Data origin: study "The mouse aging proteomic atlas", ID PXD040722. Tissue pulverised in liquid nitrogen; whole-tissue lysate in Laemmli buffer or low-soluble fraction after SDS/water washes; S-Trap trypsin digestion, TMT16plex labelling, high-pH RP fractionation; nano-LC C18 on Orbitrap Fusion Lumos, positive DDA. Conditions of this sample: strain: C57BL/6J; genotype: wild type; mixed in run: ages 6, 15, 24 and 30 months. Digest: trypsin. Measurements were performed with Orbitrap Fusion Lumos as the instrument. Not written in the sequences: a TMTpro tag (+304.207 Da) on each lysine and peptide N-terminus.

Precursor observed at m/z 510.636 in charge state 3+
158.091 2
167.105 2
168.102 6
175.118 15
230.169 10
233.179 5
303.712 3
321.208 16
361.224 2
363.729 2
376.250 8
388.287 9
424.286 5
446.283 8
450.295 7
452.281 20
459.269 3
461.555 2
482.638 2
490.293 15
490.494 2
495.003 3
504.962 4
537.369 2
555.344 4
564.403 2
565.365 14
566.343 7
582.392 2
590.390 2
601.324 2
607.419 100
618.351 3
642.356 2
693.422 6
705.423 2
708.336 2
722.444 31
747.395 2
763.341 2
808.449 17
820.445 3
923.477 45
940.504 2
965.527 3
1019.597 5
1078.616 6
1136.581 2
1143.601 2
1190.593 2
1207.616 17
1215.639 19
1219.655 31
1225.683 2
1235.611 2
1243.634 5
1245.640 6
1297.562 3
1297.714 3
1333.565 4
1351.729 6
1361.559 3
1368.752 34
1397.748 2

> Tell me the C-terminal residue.
Arginine, i.e. R.

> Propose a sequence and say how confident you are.
FLQDDKR, confident

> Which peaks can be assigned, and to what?
y1-NH3 158.091; y1 175.118; a1 424.286; b1 452.281; precursor-NH3^3+ 504.962; a2 537.369; b2 565.365; y2-NH3 590.390; y2 607.419; b3 693.422; y3-NH3 705.423; y3 722.444; b4 808.449; y4-NH3 820.445; b5 923.477; y5 965.527; y6 1078.616

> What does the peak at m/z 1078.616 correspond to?
The peak at m/z 1078.616 comes from y6, that is, the last 6 residues (LQDDKR), charge 1+.

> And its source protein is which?
ATP-binding cassette sub-family C member 9 (Abcc9, P70170), residues 855 to 861.

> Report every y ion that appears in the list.
y1, y2, y3, y5 and y6.

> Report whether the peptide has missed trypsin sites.
It contains 1, located after K6.